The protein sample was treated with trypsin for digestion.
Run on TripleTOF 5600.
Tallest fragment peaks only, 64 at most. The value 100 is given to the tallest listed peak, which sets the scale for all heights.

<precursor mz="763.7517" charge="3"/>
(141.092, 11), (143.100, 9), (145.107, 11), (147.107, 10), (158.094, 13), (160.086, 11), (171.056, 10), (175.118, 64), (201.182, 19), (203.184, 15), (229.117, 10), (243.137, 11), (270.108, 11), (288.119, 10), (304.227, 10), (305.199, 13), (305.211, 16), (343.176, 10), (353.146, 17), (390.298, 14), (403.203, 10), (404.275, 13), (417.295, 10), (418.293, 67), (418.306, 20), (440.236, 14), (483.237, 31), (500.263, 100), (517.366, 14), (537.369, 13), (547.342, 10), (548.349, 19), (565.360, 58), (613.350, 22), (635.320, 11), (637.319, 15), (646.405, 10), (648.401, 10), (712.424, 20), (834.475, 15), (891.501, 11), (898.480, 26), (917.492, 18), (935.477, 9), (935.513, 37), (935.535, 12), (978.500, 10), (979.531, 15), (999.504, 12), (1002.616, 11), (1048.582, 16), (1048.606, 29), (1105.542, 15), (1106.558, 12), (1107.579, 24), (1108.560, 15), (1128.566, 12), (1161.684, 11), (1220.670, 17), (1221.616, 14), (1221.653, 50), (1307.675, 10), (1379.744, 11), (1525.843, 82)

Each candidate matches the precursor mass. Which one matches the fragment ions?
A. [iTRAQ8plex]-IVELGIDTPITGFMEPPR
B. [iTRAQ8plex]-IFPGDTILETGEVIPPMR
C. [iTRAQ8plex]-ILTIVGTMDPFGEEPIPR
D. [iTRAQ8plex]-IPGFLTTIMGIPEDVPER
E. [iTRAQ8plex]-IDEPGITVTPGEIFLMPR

The answer is [iTRAQ8plex]-IFPGDTILETGEVIPPMR, option B. The counts of b and y ions that match are 4 for A, 12 for B, 2 for C, 2 for D and 2 for E.

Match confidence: high
Peak assignments:
175.118 → y1
500.263 → y4
613.350 → y5
712.424 → y6
898.480 → y8
1128.566 → y10
418.293 → b1
565.360 → b2
834.475 → b5
935.513 → b6
1048.606 → b7
1161.684 → b8
158.094 → y1-NH3
483.237 → y4-NH3
917.492 → b6-H2O
390.298 → a1
537.369 → a2
229.117 → int(EV)
270.108 → int(PGD)
288.119 → int(ETG)
305.211 → tag ion